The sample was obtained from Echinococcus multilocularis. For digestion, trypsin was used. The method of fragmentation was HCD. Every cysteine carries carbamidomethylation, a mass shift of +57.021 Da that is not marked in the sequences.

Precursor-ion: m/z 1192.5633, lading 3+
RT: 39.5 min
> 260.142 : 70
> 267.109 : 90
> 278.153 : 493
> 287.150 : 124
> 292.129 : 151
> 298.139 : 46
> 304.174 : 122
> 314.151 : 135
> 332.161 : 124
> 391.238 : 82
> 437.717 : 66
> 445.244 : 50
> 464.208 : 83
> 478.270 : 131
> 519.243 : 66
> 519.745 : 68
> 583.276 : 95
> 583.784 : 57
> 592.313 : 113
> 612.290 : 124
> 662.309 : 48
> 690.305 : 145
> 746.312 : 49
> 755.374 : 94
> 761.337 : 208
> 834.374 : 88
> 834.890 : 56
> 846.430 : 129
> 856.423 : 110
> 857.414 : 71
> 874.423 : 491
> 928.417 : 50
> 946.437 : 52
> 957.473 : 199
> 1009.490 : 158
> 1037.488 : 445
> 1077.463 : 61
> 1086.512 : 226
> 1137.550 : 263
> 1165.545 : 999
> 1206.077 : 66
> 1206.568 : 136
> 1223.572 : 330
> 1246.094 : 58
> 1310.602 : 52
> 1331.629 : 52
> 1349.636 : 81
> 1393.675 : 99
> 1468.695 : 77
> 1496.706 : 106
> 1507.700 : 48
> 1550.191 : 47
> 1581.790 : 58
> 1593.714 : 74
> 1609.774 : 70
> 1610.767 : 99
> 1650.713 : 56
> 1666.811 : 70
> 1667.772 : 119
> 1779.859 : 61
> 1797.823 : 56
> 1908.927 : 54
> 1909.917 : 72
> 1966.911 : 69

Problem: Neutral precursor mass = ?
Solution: 3574.668 Da. Working: subtract the proton mass 1.00728 from the m/z, then multiply by 3.

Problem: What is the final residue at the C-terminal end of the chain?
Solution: Lysine, symbol K.

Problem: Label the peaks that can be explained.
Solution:
- 278.15: y2+
- 391.24: y3+
- 478.27: y4+
- 592.31: y5+
- 755.37: y6+
- 856.42: y7+
- 957.47: y8+
- 1086.51: y9+
- 1223.57: y10+
- 612.29: y10++
- 1393.68: y12+
- 1507.70: y13+
- 1667.77: y14+
- 834.37: y14++
- 1966.91: y17+
- 1206.08: y21++
- 304.17: b2+
- 464.21: b3+
- 690.31: b5+
- 761.34: b6+
- 874.42: b7+
- 437.72: b7++
- 1037.49: b8+
- 519.24: b8++
- 1165.55: b9+
- 583.28: b9++
- 1349.64: b11+
- 1496.71: b12+
- 1609.77: b13+
- 1666.81: b14+
- 1779.86: b15+
- 1908.93: b16+
- 260.14: y2-H2O+
- 1650.71: y14-NH3+
- 946.44: y16-H2O++
- 287.15: b2-NH3+
- 1331.63: b11-H2O+
- 662.31: a5+
- 846.43: a7+
- 1009.49: a8+
- 1137.55: a9+
- 1468.70: a12+
- 1581.79: a13+
- 267.11: HE internal
- 292.13: YQ internal
- 298.14: PEA internal
- 314.15: PSF-H2O internal
- 332.16: PSF internal
- 445.24: PSFL internal
- 519.75: b8++ iso1
- 1206.57: y21++ iso1
- 1610.77: b13+ iso1
- 1909.92: b16+ iso1

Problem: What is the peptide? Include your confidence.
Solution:
* FRCPEALYQPSFLGLECNGIHETTYNSIMK, firm, 99%

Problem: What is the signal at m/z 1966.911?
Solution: It is y17+ at m/z 1966.911: the last 17 residues (GLECNGIHETTYNSIMK), charge 1+.

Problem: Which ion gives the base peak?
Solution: The peak at m/z 1165.545 belongs to b9+, i.e. the first 9 residues (FRCPEALYQ), charge 1+.